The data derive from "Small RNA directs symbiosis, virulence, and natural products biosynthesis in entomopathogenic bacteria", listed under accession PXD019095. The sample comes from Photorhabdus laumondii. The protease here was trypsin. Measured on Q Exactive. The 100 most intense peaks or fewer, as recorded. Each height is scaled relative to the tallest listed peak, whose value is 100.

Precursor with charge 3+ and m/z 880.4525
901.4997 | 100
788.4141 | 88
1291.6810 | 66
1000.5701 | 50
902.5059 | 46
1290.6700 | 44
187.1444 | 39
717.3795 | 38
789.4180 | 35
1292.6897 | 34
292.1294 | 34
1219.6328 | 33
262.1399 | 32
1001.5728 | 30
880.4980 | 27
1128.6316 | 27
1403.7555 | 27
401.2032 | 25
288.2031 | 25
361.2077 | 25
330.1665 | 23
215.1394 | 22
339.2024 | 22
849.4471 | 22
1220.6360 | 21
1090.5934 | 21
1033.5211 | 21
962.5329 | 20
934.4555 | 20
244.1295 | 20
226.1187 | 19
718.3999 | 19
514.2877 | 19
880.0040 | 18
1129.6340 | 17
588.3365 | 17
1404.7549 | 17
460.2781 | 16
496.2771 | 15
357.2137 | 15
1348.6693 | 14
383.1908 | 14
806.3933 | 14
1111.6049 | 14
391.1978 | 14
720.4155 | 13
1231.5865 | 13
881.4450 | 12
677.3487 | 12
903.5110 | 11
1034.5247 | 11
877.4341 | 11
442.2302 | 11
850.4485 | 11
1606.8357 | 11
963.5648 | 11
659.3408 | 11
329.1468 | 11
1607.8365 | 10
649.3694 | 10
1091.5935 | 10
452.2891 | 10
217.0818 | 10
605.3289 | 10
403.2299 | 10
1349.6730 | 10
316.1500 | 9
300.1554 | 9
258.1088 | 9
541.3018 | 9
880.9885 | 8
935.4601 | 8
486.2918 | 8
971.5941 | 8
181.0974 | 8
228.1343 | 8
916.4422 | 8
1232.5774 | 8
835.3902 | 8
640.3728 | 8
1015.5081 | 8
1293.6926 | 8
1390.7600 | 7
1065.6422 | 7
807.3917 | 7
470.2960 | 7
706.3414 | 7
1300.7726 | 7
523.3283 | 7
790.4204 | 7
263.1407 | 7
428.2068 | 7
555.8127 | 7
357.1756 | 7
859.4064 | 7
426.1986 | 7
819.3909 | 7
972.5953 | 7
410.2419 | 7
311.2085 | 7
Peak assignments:
m/z 262.1399: y(2) +DK
m/z 361.2077: y(3) +V
m/z 460.2781: y(4) +V
m/z 588.3365: y(5) +Q
m/z 717.3795: y(6) +E
m/z 788.4141: y(7) +A
m/z 901.4997: y(8) +L
m/z 1000.5701: y(9) +V
m/z 1128.6316: y(10) +Q
m/z 1291.6810: y(11) +Y
m/z 1390.7600: y(12) +V
m/z 1606.8357: y(14) +SE
m/z 215.1394: b(2) +TL
m/z 330.1665: b(3) +D
m/z 401.2032: b(4) +A
m/z 514.2877: b(5) +L
m/z 677.3487: b(6) +Y
m/z 806.3933: b(7) +E
m/z 877.4341: b(8) +A
m/z 934.4555: b(9) +G
m/z 1033.5211: b(10) +V
m/z 1348.6693: b(13) +SEV
m/z 244.1295: y(2)-H2O
m/z 1111.6049: y(10)-NH3
m/z 555.8127: y(10)-H2O^2
m/z 383.1908: b(4)-H2O
m/z 496.2771: b(5)-H2O
m/z 659.3408: b(6)-H2O
m/z 916.4422: b(9)-H2O
m/z 1015.5081: b(10)-H2O
m/z 1231.5865: b(12)-H2O
m/z 187.1444: a(2)
m/z 486.2918: a(5)
m/z 849.4471: a(8)
m/z 217.0818: int(SE)
m/z 228.1343: int(QV)
m/z 258.1088: int(EQ)
m/z 263.1407: int(VY)
m/z 292.1294: int(YQ)
m/z 300.1554: int(LDA)
m/z 316.1500: int(VSE)
m/z 329.1468: int(AEQ)
m/z 357.1756: int(EQV)
m/z 391.1978: int(VYQ)
m/z 442.2302: int(LAEQ)
m/z 789.4180: y(7) isotope
m/z 790.4204: y(7) 2nd isotope
m/z 807.3917: b(7) isotope
m/z 850.4485: a(8) isotope
m/z 902.5059: y(8) isotope
m/z 903.5110: y(8) 2nd isotope
m/z 935.4601: b(9) isotope
m/z 1001.5728: y(9) isotope
m/z 1034.5247: b(10) isotope
m/z 1129.6340: y(10) isotope
m/z 1232.5774: b(12)-H2O isotope
m/z 1292.6897: y(11) isotope
m/z 1293.6926: y(11) 2nd isotope
m/z 1349.6730: b(13) isotope
m/z 1607.8365: y(14) isotope
Top hit: TLDALYEAGVSEVYQVLAEQVVDK (confidence 99%)
PTMs: none
Molecular formula: C118H187N27O41
Calculated mass: 2638.3378 Da
Mass error: -0.8 ppm
Backbone bonds with an ion: 20 of 23
Source protein: IS1634-like element ISPlu4 family transposase (GPY51_00370, A0A6L9JH42)
Location: 96-119
Precursor neutral mass: 2638.336 Da